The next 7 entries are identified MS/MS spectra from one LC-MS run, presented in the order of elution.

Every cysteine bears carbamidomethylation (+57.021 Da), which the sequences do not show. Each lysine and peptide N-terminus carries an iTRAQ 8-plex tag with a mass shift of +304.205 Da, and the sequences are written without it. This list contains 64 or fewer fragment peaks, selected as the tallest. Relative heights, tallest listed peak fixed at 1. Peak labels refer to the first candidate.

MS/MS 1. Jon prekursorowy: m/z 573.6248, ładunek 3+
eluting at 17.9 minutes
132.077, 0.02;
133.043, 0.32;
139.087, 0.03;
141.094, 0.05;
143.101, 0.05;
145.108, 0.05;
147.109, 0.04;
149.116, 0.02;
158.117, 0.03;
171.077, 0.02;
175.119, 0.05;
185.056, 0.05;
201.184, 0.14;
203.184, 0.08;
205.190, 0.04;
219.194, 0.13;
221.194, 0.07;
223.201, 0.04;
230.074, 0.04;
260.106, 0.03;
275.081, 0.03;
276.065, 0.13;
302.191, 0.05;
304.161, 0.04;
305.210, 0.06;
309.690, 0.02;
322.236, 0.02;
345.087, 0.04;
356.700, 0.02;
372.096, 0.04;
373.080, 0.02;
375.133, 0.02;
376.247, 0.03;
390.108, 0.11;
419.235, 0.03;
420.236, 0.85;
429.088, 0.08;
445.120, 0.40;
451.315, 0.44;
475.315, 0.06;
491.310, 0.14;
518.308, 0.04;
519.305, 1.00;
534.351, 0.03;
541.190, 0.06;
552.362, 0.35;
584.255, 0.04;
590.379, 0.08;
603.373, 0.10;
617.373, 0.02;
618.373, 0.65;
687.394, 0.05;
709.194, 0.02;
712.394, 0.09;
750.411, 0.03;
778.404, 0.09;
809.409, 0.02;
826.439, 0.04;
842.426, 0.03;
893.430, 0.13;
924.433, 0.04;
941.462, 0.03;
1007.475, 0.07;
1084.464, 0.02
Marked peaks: 451.315: y1; 552.362: y2; 712.394: y3; 356.700: y3^2; 826.439: y4; 941.462: y5; 420.236: b1; 519.305: b2; 618.373: b3; 778.404: b4; 893.430: b5; 1007.475: b6; 534.351: y2-H2O; 809.409: y4-NH3; 924.433: y5-NH3; 1084.464: y6-NH3; 491.310: a2; 590.379: a3; 750.411: a4; 230.074: int DN; 260.106: int VC; 275.081: int NC; 276.065: int CD; 375.133: int VCD; 390.108: int CDN; 133.043: Imm-C(cam); 305.210: cleaved tag
Assignment: DVVCDNCTK (firm, 99%)
Precursor mass error: -3.7 ppm | Share of listed intensity explained: 70% | Protein match: Ubiquitin carboxyl-terminal hydrolase 30 (Usp30, D3ZPG5)

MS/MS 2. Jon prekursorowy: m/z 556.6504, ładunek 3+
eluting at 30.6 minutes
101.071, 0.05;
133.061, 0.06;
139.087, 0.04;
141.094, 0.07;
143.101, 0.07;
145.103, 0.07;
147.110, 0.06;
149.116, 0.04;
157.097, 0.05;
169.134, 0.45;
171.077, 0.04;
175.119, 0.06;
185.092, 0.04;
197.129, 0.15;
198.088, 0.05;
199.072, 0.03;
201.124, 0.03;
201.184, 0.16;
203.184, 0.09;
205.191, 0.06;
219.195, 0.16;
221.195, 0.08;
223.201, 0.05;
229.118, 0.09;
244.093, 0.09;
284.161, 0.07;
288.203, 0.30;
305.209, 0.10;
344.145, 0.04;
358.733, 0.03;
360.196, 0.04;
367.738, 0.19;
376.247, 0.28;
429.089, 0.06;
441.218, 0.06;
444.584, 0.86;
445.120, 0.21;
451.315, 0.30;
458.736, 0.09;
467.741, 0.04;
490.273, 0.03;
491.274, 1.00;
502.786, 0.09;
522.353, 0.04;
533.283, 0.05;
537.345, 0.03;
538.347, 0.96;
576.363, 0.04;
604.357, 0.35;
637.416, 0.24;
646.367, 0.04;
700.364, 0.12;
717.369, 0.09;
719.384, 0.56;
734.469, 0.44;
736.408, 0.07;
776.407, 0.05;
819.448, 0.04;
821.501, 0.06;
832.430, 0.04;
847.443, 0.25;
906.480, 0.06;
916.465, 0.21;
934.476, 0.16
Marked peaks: 451.315: y1; 538.347: y2; 637.416: y3; 734.469: y4; 367.738: y4^2; 821.501: y5; 376.247: b1; 491.274: b2; 604.357: b3; 719.384: b4; 847.443: b5; 934.476: b6; 358.733: y4-H2O^2; 916.465: b6-H2O; 576.363: a3; 819.448: a5; 906.480: a6; 157.097: int SP-CO; 169.134: int PV-CO; 185.092: int SP; 197.129: int PV; 201.124: int DI-CO; 229.118: int DI; 244.093: int DQ; 284.161: int SPV; 344.145: int DID; 101.071: Imm-Q; 305.209: cleaved tag
Assignment: ADIDQSPVSK (firm, 99%)
Precursor mass error: -3.4 ppm | Share of listed intensity explained: 64% | Protein match: Peptidyl-prolyl cis-trans isomerase G (Ppig, O55035)

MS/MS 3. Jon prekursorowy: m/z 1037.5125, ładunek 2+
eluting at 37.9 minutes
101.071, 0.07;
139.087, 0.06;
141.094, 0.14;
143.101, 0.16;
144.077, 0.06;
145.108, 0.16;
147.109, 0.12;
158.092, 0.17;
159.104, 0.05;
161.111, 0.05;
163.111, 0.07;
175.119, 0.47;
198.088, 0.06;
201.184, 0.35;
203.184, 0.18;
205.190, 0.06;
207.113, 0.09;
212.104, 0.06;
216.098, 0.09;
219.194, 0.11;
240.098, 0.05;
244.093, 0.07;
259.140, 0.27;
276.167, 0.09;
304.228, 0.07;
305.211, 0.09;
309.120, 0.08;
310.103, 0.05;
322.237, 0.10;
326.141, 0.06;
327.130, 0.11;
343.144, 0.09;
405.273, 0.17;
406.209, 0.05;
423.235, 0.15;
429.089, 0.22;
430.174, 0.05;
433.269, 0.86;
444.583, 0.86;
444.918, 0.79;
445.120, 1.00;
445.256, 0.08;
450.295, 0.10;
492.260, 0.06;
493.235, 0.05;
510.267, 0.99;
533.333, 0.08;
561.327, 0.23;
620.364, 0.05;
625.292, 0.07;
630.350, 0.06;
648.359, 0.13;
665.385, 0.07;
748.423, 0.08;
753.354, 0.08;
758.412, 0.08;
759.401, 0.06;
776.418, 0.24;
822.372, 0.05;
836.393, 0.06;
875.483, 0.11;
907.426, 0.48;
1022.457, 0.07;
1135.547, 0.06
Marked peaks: 175.119: y1; 276.167: y2; 423.235: y3; 510.267: y4; 625.292: y5; 753.354: y6; 433.269: b1; 561.327: b2; 648.359: b3; 776.418: b4; 875.483: b5; 158.092: y1-NH3; 259.140: y2-NH3; 406.209: y3-NH3; 492.260: y4-H2O; 493.235: y4-NH3; 836.393: y7-CH4SO; 907.426: y8-CH4SO; 1022.457: y9-CH4SO; 1135.547: y10-CH4SO; 630.350: b3-H2O; 758.412: b4-H2O; 759.401: b4-NH3; 405.273: a1; 533.333: a2; 620.364: a3; 748.423: a4; 198.088: int QS-H2O; 216.098: int QS; 244.093: int QD; 101.071: Imm-Q; 305.211: cleaved tag
Assignment: QQSQVLDAM(ox)QDSFTR (firm, 99%)
Precursor mass error: +0.0 ppm | Share of listed intensity explained: 50% | Protein match: Clusterin (Clu, P05371)

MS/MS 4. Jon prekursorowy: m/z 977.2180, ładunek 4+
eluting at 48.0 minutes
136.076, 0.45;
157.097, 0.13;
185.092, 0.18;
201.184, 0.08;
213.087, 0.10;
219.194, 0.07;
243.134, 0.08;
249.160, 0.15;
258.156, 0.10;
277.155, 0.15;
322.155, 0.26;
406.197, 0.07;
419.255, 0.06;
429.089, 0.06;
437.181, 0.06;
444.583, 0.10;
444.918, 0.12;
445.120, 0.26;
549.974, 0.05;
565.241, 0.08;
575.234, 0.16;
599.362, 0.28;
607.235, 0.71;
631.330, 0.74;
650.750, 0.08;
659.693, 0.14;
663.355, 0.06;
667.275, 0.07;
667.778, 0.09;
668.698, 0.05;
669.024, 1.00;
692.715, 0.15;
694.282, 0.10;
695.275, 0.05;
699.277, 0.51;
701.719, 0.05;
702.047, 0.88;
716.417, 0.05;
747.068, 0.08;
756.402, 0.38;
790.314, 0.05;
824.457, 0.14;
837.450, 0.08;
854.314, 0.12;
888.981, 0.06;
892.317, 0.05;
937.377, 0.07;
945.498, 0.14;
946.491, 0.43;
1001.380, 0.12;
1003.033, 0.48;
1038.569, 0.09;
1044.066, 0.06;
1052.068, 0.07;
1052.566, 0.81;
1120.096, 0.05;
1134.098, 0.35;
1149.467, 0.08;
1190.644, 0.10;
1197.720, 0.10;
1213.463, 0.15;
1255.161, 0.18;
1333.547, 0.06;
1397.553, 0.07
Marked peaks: 322.155: y2; 437.181: y3; 565.241: y4; 694.282: y5; 854.314: y6; 1001.380: y7; 1213.463: y9; 607.235: y9^2; 650.750: y10^2; 1397.553: y11; 699.277: y11^2; 419.255: b1; 1197.720: b5; 599.362: b5^2; 716.417: b7^2; 824.457: b9^2; 549.974: b9^3; 888.981: b10^2; 946.491: b11^2; 631.330: b11^3; 1003.033: b12^2; 669.024: b12^3; 1052.566: b13^2; 702.047: b13^3; 1134.098: b14^2; 756.402: b14^3; 1190.644: b15^2; 1255.161: b16^2; 258.156: y2-CH4SO; 790.314: y6-CH4SO; 937.377: y7-CH4SO; 1149.467: y9-CH4SO; 575.234: y9-CH4SO^2; 1333.547: y11-CH4SO; 667.275: y11-CH4SO^2; 157.097: int PS-CO; 185.092: int PS; 213.087: int PD; 243.134: int LE; 249.160: int YL-CO; 277.155: int YL; 406.197: int YLE; 136.076: Imm-Y; 667.778: y11-CH4SO^2+i; 695.275: y5+i
Assignment: NAQFKPHTDEDLVYLEPSPDFCEQDM(ox)R (firm, 99%)
Precursor mass error: -1.8 ppm | Share of listed intensity explained: 86% | Protein match: Protein Wnt-4 (Wnt4, Q9QXQ5)

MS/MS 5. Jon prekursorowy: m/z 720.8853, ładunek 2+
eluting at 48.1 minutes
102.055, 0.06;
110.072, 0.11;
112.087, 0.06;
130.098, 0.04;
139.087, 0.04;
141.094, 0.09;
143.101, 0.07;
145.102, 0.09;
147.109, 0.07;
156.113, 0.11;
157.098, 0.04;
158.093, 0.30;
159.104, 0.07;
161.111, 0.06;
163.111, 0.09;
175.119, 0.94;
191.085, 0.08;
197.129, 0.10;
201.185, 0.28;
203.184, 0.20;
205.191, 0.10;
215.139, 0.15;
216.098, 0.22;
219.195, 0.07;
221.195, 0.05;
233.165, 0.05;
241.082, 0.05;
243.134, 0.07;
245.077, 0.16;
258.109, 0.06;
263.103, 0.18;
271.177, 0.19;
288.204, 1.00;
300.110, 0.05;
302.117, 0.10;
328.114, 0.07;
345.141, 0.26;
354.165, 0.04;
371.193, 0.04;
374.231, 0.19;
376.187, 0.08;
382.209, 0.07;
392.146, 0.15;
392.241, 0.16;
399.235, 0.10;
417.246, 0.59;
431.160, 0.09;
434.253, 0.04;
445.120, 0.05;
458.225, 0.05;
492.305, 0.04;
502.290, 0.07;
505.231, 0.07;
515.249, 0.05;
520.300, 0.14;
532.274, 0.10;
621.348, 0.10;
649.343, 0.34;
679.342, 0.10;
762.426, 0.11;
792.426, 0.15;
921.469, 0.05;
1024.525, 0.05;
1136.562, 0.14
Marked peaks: 175.119: y1; 288.204: y2; 417.246: y3; 532.274: y4; 679.342: y5; 792.426: y6; 921.469: y7; 392.241: b1; 520.300: b2; 649.343: b3; 762.426: b4; 1024.525: b6; 158.093: y1-NH3; 271.177: y2-NH3; 399.235: y3-H2O; 515.249: y4-NH3; 502.290: b2-H2O; 492.305: a2; 621.348: a3; 215.139: int EL-CO; 243.134: int EL; 245.077: int DE; 258.109: int QE; 263.103: int FD; 371.193: int QEL; 376.187: int LFD; 392.146: int FDE; 505.231: int ELFD; 102.055: Imm-E; 112.087: Imm-R-NH3
Assignment: SQELFDEIR (firm, 99%)
Precursor mass error: -0.2 ppm | Share of listed intensity explained: 64% | Protein match: Glucocorticoid receptor (Nr3c1, P06536)

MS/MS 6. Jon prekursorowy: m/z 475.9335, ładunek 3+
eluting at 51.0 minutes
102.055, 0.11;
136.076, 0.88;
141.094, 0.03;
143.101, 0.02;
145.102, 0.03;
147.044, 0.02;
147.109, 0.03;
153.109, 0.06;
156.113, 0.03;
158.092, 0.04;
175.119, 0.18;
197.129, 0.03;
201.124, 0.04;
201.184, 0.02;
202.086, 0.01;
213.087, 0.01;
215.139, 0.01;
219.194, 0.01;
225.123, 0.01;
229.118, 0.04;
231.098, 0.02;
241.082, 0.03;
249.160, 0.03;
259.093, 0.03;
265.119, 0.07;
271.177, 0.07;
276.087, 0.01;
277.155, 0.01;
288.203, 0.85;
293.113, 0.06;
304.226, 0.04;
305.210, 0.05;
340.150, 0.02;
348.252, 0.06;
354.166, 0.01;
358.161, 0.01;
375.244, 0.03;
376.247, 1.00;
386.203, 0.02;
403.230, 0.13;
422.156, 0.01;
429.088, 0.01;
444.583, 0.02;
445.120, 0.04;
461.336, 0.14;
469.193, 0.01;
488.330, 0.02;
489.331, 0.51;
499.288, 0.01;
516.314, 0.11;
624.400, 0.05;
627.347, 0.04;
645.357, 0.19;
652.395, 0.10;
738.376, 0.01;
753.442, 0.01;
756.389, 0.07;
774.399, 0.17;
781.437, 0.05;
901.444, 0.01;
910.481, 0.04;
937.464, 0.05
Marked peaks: 175.119: y1; 288.203: y2; 403.230: y3; 516.314: y4; 645.357: y5; 774.399: y6; 937.464: y7; 376.247: b1; 489.331: b2; 652.395: b3; 781.437: b4; 910.481: b5; 158.092: y1-NH3; 271.177: y2-NH3; 386.203: y3-NH3; 499.288: y4-NH3; 627.347: y5-H2O; 756.389: y6-H2O; 348.252: a1; 461.336: a2; 624.400: a3; 753.442: a4; 201.124: int LD-CO; 229.118: int LD; 231.098: int EE-CO; 241.082: int EE-H2O; 249.160: int LY-CO; 259.093: int EE; 265.119: int YE-CO; 277.155: int LY; 293.113: int YE; 340.150: int ELD-H2O; 358.161: int ELD; 422.156: int YEE; 102.055: Imm-E; 136.076: Imm-Y; 305.210: cleaved tag
Assignment: ALYEELDLR (firm, 99%)
Precursor mass error: -2.2 ppm | Share of listed intensity explained: 91%

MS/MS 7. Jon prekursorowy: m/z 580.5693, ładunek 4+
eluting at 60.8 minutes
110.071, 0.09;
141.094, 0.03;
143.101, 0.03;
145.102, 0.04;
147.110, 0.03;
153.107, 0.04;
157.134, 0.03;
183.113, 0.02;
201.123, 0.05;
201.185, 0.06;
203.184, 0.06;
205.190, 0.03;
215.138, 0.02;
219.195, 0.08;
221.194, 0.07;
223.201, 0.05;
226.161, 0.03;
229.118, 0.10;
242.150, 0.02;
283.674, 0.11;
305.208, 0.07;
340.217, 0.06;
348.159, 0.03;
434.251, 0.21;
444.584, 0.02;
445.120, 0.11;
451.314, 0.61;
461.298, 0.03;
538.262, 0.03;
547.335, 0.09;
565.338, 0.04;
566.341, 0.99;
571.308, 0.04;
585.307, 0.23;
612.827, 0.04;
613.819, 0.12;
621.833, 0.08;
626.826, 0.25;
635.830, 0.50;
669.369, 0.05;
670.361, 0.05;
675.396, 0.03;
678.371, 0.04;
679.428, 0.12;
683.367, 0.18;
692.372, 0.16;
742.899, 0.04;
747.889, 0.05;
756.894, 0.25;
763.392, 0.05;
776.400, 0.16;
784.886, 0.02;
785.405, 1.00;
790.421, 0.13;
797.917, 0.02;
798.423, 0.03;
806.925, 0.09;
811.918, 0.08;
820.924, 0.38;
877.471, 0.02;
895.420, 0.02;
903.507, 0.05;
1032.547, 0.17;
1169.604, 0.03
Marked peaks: 451.314: y1; 226.161: y1^2; 566.341: y2; 283.674: y2^2; 679.428: y3; 340.217: y3^2; 434.251: b1; 547.335: b2; 675.396: b3; 790.421: b4; 903.507: b5; 1032.547: b6; 1169.604: b7; 585.307: b7^2; 635.830: b8^2; 692.372: b9^2; 756.894: b10^2; 785.405: b11^2; 820.924: b12^2; 877.471: b13^2; 626.826: b8-H2O^2; 683.367: b9-H2O^2; 747.889: b10-H2O^2; 776.400: b11-H2O^2; 811.918: b12-H2O^2; 201.123: int DL-CO; 215.138: int TL; 229.118: int DL; 242.150: int LQ; 110.071: Imm-H; 305.208: cleaved tag
Assignment: ELQDLEHTLEGALDK (firm, 99%)
Precursor mass error: -4.2 ppm | Share of listed intensity explained: 80%

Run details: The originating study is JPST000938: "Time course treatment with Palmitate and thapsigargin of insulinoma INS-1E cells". Species of origin: Rattus rattus. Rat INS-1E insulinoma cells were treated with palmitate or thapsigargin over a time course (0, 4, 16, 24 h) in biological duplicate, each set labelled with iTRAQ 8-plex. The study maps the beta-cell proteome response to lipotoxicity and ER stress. Proteins digested, iTRAQ 8-plex labelled, pooled, fractionated by liquid chromatography (fractions each run separately), analysed by LC-MS/MS on LTQ Orbitrap Velos. The sample: material: INS-1E insulinoma cells; strain: INS-1E. Digestion enzyme: trypsin. Precursors were fragmented using HCD; instrument: LTQ Orbitrap Velos.